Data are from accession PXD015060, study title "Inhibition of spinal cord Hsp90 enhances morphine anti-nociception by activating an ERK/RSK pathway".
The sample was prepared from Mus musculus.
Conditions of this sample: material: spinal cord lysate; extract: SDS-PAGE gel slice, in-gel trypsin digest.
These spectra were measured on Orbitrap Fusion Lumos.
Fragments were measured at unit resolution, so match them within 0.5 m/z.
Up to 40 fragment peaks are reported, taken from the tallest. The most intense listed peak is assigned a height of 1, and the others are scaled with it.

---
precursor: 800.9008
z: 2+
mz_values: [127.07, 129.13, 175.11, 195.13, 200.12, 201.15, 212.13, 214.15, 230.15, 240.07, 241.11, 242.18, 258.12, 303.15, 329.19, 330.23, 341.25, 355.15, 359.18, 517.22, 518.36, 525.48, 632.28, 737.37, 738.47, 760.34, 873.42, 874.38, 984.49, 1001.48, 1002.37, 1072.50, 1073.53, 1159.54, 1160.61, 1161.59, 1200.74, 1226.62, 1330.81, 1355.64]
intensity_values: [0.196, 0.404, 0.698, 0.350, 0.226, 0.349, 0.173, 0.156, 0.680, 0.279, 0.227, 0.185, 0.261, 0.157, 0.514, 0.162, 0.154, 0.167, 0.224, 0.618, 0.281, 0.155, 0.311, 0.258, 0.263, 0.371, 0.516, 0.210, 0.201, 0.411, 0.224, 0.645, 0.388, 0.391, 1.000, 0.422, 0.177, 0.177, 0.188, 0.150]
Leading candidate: TQEK(+42.01)AQLQDLNDR
Estimated confidence: 99%
Not ruled out: none
Calculated monoisotopic mass: 1599.7853 Da | Error: +1.1 ppm | Bonds covered: 9 of 12 | Source protein: Neurofilament light polypeptide (Nefl, P08551) | Order not fixed by the main ion series: T1-Q2, L10-D12
Peak assignments: 175.11 y1+; 212.13 b2-H2O+; 230.15 b2+; 341.25 b3-H2O+; 359.18 b3+; 517.22 y4+; 518.36 y4+ M+1; 632.28 y5+; 760.34 y6+; 873.42 y7+; 874.38 y7+ M+1; 984.49 y8-NH3+; 1001.48 y8+; 1002.37 y8+ M+1; 1072.50 y9+; 1073.53 y9+ M+1